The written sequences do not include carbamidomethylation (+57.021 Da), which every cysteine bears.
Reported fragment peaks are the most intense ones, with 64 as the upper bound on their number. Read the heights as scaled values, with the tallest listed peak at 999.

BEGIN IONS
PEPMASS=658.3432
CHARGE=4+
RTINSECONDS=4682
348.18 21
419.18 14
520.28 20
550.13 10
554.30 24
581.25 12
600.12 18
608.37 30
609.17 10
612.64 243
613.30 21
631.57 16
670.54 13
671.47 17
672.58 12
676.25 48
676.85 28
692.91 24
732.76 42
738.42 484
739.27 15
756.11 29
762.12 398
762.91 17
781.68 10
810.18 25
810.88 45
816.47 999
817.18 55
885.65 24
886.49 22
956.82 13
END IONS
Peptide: ALYAWNNGHQTLYNVTLFHVIR
Confidence: high
Modified residues: none
Molecular formula: C123H180N34O31
Intensity explained: 70%
Backbone bonds with an ion: 2 of 21
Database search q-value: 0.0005
Annotation: 816.47 (y20(3+) or b7-NH3), 738.42 (y12(2+) or y18(3+)), 762.12 (y19(3+)), 885.65 (y7), 348.18 (b3)

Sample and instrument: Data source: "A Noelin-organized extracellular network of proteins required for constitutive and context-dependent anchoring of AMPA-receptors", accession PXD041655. Species in the dataset: Mus musculus and Rattus norvegicus. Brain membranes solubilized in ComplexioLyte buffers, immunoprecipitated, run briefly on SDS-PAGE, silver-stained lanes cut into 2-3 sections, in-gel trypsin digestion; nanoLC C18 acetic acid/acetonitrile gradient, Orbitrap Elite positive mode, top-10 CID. Sample details: method: Orbitrap Elite, nanoLC-MS/MS, CID top-10, positive; genotype: wild type; treatment: affinity purification with anti-His-tag antibody. Digestion: trypsin. The method of fragmentation was CID. Fragment m/z values are accurate only to about 0.5.